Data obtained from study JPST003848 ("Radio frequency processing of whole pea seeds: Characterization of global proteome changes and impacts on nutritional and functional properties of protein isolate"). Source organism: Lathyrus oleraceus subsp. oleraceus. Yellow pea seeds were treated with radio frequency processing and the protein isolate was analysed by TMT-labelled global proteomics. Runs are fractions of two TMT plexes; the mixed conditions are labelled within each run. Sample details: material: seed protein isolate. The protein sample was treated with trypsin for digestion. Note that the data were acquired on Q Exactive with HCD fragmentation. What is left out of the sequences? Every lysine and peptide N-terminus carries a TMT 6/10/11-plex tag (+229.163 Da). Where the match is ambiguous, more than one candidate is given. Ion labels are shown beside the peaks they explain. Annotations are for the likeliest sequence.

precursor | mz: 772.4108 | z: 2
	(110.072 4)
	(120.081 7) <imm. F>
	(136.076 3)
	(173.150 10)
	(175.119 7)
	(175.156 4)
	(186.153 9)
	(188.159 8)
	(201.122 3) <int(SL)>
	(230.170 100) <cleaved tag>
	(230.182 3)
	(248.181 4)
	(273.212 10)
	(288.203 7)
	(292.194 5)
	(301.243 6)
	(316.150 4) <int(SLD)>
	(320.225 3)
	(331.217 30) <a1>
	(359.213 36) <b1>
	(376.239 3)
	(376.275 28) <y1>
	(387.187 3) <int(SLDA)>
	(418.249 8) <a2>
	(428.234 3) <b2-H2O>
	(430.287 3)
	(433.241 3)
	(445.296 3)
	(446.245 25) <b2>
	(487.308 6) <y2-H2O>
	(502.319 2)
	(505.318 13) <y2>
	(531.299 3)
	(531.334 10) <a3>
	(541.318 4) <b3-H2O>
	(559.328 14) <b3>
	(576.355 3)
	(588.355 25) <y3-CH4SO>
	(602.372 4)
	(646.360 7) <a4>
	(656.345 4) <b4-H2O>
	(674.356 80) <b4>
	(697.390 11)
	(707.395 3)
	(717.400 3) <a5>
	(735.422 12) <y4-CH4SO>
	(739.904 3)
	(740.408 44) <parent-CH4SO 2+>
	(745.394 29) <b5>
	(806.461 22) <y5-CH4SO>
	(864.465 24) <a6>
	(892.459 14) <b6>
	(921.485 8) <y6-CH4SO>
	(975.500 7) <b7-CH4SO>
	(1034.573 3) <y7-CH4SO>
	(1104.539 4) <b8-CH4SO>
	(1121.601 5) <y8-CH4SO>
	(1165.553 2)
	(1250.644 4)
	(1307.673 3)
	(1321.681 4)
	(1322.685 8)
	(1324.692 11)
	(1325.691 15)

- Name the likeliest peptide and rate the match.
  ESLDAFM(+15.99)EK
Confidence: firm, 99%

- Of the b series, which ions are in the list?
  b1, b2, b3, b4, b5 and b6.

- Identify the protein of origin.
  argininosuccinate synthase (KIW84_054050, A0A9D4WWL8, Pisum sativum), residues 403 to 411.